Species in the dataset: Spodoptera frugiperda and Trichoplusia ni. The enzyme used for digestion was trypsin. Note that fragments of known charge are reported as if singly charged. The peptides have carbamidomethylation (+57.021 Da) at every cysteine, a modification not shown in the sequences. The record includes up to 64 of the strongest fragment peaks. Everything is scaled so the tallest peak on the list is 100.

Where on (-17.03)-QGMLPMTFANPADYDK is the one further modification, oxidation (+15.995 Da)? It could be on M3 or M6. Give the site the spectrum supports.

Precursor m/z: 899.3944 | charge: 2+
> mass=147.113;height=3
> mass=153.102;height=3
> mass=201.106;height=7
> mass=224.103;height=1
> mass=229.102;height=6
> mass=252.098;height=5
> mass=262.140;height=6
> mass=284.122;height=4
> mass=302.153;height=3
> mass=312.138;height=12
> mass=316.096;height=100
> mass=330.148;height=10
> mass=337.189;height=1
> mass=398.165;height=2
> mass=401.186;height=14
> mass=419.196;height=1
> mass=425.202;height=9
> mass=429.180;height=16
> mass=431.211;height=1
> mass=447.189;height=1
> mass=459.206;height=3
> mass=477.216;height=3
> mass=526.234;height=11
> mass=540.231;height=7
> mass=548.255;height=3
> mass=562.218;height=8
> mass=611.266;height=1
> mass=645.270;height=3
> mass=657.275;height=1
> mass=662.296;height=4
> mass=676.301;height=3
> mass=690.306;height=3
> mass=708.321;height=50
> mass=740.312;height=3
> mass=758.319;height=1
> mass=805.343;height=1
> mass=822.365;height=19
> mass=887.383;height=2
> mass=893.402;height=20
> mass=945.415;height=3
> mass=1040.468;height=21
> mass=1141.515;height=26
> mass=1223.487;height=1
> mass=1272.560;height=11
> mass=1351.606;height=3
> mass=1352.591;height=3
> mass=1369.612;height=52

The ions b3 at 316.096, b4 at 429.180 and y12 at 1369.612 fit M3 and not M6. The modification sits at M3, so the peptide is (-17.03)-QGM(+15.99)LPMTFANPADYDK.

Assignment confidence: almost certain
Annotated peaks:
147.113	y1
262.140	y2
425.202	y3
540.231	y4
611.266	y5
708.321	y6
822.365	y7
893.402	y8
1040.468	y9
1141.515	y10
1272.560	y11
1369.612	y12
316.096	b3
429.180	b4
526.234	b5
657.275	b6
758.319	b7
690.306	y6-H2O
805.343	y7-NH3
1351.606	y12-H2O
1352.591	y12-NH3
676.301	y12-H2O^2
252.098	b3-CH4SO
740.312	b7-H2O
887.383	b8-H2O
401.186	a4
201.106	internal PM-CO
229.102	internal PM
284.122	internal PAD
312.138	internal PMT-H2O
330.148	internal PMT
398.165	internal NPAD
447.189	internal PADY
477.216	internal PMTF
548.255	internal PMTFA
562.218	internal PADYD
662.296	internal PMTFAN